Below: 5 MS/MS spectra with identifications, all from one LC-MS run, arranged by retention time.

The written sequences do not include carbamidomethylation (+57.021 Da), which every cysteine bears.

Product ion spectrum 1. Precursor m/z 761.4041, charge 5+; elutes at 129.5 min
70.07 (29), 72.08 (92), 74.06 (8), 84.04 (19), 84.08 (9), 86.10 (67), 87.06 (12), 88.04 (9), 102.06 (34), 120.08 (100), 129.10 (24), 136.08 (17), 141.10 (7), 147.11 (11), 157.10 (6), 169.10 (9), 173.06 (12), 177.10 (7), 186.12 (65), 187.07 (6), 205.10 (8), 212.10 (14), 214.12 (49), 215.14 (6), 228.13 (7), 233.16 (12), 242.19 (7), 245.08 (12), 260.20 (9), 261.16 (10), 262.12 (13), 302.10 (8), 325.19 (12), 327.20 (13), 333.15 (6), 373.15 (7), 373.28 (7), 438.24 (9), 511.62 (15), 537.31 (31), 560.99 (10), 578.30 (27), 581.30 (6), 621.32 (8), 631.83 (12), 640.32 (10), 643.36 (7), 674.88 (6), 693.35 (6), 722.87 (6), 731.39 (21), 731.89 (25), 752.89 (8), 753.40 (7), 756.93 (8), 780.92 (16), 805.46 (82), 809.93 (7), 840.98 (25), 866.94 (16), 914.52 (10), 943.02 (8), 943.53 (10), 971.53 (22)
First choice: NVIKEKYGKDATNVGDEGGFAPNILENKEGLELLK (fairly confident)
Peak annotations: 70.07 -> immonium P; 72.08 -> immonium V; 74.06 -> y1++; 84.04 -> immonium E-H2O; 84.08 -> immonium K-NH3; 86.10 -> immonium L/I; 87.06 -> a1; 88.04 -> immonium D; 102.06 -> immonium E; 120.08 -> immonium F; 129.10 -> y1-H2O; 136.08 -> immonium Y; 141.10 -> int. AP-CO; 147.11 -> y1; 157.10 -> int. VG; 169.10 -> int. AP; 173.06 -> int. GD; 177.10 -> int. GF-CO; 186.12 -> a2; 187.07 -> int. DA; 205.10 -> int. GF; 212.10 -> int. PN; 214.12 -> b2; 228.13 -> int. NI; 242.19 -> y2-H2O; 245.08 -> int. DE; 260.20 -> y2; 262.12 -> int. GGF; 302.10 -> int. GDE; 325.19 -> int. PNI; 327.20 -> b3; 333.15 -> int. GGFA; 373.28 -> y3; 537.31 -> y14+++; 560.99 -> y15+++; 578.30 -> b16+++; 621.32 -> b17+++; 640.32 -> b18+++; 722.87 -> b13-NH3++; 731.39 -> b13++; 731.89 -> b13++ M+1; 756.93 -> y13++; 780.92 -> b14++; 805.46 -> y14++; 840.98 -> y15++; 866.94 -> b16++; 914.52 -> y16++; 943.02 -> y17++; 971.53 -> y18++

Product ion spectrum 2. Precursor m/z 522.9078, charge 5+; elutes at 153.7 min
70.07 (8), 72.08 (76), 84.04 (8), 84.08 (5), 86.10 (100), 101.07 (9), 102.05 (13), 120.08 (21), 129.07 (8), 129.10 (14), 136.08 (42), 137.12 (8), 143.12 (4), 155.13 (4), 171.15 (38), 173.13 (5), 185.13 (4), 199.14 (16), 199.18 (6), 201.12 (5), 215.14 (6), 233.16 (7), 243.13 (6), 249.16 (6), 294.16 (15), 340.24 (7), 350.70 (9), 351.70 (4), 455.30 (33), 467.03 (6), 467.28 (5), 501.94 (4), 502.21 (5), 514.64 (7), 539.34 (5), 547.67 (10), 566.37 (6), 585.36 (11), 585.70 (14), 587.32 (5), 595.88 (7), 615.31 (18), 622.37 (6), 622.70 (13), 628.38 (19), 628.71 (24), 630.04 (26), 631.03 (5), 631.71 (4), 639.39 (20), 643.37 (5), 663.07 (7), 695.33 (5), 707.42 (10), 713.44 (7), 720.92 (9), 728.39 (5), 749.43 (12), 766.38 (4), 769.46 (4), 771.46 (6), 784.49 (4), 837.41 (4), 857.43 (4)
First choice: SERELLEIVKKNFDLRPGVIVR (fairly confident)
Peak annotations: 70.07 -> immonium P; 72.08 -> immonium V; 84.04 -> immonium E-H2O; 84.08 -> immonium K-NH3; 86.10 -> immonium L/I; 102.05 -> immonium E; 120.08 -> immonium F; 215.14 -> int. EL-CO; 243.13 -> int. EL; 455.30 -> y8++; 514.64 -> y13+++; 547.67 -> y14+++; 585.36 -> y15+++; 585.70 -> y15+++ M+1; 615.31 -> b5; 628.38 -> y16+++; 628.71 -> y16+++ M+1; 643.37 -> y11++; 707.42 -> y12++; 728.39 -> b6; 771.46 -> y13++; 857.43 -> b7

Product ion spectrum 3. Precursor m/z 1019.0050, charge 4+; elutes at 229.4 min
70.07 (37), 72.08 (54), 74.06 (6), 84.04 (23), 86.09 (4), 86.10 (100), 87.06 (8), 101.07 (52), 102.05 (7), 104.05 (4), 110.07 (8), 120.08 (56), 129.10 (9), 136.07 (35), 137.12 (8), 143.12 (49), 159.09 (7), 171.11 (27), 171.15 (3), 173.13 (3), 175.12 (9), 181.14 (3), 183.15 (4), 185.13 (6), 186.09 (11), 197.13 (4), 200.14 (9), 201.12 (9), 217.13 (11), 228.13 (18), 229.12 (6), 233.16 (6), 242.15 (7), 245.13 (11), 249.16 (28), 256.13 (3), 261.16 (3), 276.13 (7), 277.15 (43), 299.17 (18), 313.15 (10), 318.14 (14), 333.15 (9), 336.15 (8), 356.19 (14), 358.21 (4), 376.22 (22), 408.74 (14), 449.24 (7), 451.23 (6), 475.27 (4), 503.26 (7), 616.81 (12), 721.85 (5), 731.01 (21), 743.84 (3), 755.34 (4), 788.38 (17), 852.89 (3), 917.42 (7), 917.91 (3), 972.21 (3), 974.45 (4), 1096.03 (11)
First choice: AVQGFFTSNNATRDFLLPFLEEPMDTEADLQFRPR (fairly confident)
Peak annotations: 70.07 -> immonium P; 72.08 -> immonium V; 74.06 -> immonium T; 84.04 -> immonium E-H2O; 86.10 -> immonium L/I; 87.06 -> immonium N; 101.07 -> immonium Q; 102.05 -> immonium E; 104.05 -> immonium M; 120.08 -> immonium F; 143.12 -> a2; 171.11 -> b2; 175.12 -> y1; 186.09 -> int. QG; 200.14 -> int. VQ-CO; 201.12 -> int. DL-CO; 217.13 -> int. PF-CO; 228.13 -> int. VQ; 229.12 -> int. DL; 233.16 -> int. FL-CO; 242.15 -> int. LQ; 245.13 -> int. PF; 261.16 -> int. FL; 276.13 -> int. QF; 299.17 -> b3; 318.14 -> int. FTS-H2O; 333.15 -> int. QGF; 336.15 -> int. FTS; 356.19 -> b4; 358.21 -> int. LPF; 408.74 -> y6++; 503.26 -> b5; 616.81 -> y10++; 731.01 -> y18+++; 755.34 -> b14++; 788.38 -> y13++; 852.89 -> y14++; 917.42 -> y15++; 1096.03 -> y18++

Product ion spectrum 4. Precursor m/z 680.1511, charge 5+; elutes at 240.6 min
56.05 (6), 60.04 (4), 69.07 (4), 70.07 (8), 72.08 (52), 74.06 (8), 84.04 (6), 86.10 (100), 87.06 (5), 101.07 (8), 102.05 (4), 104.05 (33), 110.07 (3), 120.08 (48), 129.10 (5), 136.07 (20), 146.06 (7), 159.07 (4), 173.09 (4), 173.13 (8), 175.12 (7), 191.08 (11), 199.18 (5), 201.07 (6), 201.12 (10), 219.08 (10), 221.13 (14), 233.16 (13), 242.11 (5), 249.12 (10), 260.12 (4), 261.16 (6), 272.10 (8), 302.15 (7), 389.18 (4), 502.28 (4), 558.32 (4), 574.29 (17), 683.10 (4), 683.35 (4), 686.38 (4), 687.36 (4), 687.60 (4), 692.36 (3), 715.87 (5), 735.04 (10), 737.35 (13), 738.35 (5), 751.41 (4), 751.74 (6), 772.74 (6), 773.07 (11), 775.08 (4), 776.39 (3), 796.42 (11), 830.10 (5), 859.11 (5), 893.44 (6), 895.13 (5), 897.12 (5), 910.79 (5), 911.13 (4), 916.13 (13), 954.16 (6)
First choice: MSATFIGNSTAIQELFKRISEQFTAM(ox)FRR (fairly confident)
Peak annotations: 60.04 -> immonium S; 74.06 -> immonium T; 84.04 -> immonium E-H2O; 86.10 -> immonium L/I; 87.06 -> immonium N; 101.07 -> immonium Q; 102.05 -> immonium E; 104.05 -> immonium M; 120.08 -> immonium F; 159.07 -> int. SA; 173.09 -> int. AT; 173.13 -> int. IS-CO; 175.12 -> y1; 191.08 -> a2; 201.07 -> b2-H2O; 201.12 -> int. IS; 219.08 -> b2; 221.13 -> int. TF-CO; 233.16 -> int. FI-CO; 242.11 -> int. SAT-H2O; 249.12 -> int. TF; 260.12 -> int. SAT; 261.16 -> int. FI; 272.10 -> b3-H2O; 692.36 -> y16+++; 735.04 -> y17+++; 772.74 -> y18+++; 773.07 -> y18+++ M+1; 796.42 -> y19+++; 830.10 -> y20+++; 859.11 -> y21+++; 897.12 -> y22+++; 916.13 -> y23+++

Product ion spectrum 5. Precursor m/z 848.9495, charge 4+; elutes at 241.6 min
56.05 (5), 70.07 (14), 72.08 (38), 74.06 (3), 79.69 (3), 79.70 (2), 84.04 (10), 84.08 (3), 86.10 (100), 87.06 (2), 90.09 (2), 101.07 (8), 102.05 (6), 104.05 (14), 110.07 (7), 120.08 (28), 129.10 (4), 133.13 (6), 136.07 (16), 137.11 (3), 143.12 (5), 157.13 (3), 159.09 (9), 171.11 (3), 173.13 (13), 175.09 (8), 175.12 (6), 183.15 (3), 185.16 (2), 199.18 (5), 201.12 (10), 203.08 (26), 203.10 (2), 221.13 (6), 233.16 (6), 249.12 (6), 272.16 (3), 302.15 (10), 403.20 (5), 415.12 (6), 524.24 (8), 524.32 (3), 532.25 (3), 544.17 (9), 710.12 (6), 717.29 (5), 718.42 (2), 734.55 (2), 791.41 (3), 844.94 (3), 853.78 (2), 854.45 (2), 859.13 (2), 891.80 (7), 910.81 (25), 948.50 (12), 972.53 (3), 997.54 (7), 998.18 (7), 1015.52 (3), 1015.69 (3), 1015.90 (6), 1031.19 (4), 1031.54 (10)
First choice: MAVTFIGNSTAIQELFKRISEQFTAMFRR (fairly confident)
Peak annotations: 72.08 -> immonium V; 74.06 -> immonium T; 84.04 -> immonium E-H2O; 84.08 -> immonium K-NH3; 86.10 -> immonium L/I; 87.06 -> immonium N; 101.07 -> immonium Q; 102.05 -> immonium E; 104.05 -> immonium M; 120.08 -> immonium F; 143.12 -> int. AV-CO; 171.11 -> int. AV; 173.13 -> int. VT-CO; 175.09 -> a2; 175.12 -> y1; 201.12 -> int. VT; 203.08 -> b2; 221.13 -> int. TF-CO; 249.12 -> int. TF; 272.16 -> int. AVT; 302.15 -> b3; 403.20 -> b4; 532.25 -> b5-H2O; 853.78 -> y21+++; 891.80 -> y22+++; 910.81 -> y23+++; 948.50 -> y24+++; 1031.19 -> y26+++

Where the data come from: Origin (species): Homo sapiens. Experimental condition: strain: U2OS; material: cells; method: SILAC labelling, Q Exactive. The proteins underwent trypsin digestion. Dissociation method: HCD.